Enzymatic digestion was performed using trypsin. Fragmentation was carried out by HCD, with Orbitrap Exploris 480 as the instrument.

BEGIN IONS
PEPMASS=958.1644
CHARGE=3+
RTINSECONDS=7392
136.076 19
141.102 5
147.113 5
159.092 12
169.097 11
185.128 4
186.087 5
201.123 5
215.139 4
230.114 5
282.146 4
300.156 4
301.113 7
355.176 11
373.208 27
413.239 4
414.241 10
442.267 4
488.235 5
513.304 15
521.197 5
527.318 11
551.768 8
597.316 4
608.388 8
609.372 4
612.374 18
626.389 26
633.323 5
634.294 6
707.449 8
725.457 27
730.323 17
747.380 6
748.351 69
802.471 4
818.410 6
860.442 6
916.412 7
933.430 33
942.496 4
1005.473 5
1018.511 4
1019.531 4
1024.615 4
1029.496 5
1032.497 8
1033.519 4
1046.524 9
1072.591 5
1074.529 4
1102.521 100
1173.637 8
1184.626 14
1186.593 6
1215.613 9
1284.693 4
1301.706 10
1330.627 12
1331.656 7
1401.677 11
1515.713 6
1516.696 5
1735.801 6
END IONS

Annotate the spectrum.
y1 +K at 147.113; y3 +PE at 373.208; y4 +D at 488.235; y6 +PY at 748.351; y8 +AW at 1005.473; y9 +P at 1102.521; y9++ at 551.768; y10 +I at 1215.613; y11 +D at 1330.627; y12 +A at 1401.677; y13 +N at 1515.713; y15 +GY at 1735.801; y19++ at 1074.529; b2 +IA at 185.128; b4 +TQ at 414.241; b5 +L at 527.318; b6 +V at 626.389; b7 +V at 725.457; b10 +PTT at 1024.615; y7-H2O at 916.412; b6-H2O at 608.388; b6-NH3 at 609.372; b7-H2O at 707.449; internal PA-CO at 141.102; internal PA at 169.097; internal NA at 186.087; internal TI at 215.139; internal TQ at 230.114; internal PTT-H2O at 282.146; internal PTT at 300.156; internal NAD at 301.113; internal PAW at 355.176; internal PTTI at 413.239; internal TQLV at 442.267; internal PTTIGY at 633.323; internal PAWPYD at 730.323; immonium Y at 136.076; immonium W at 159.092

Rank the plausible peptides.
IATQLVVPTTIGYNADIPAWPYDPEK
Conf.: 0.99
Next best: nothing close

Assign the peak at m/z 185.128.
The ion b2 gives the peak at m/z 185.128; it corresponds to the first 2 residues (IA), charge 1+.

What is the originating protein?
Exported substrate binding protein (pRL120232, Q1M4M7, Rhizobium johnstonii), residues 303 to 328; number of other genes with the same peptide: 12.

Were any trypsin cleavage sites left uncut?
Zero missed sites.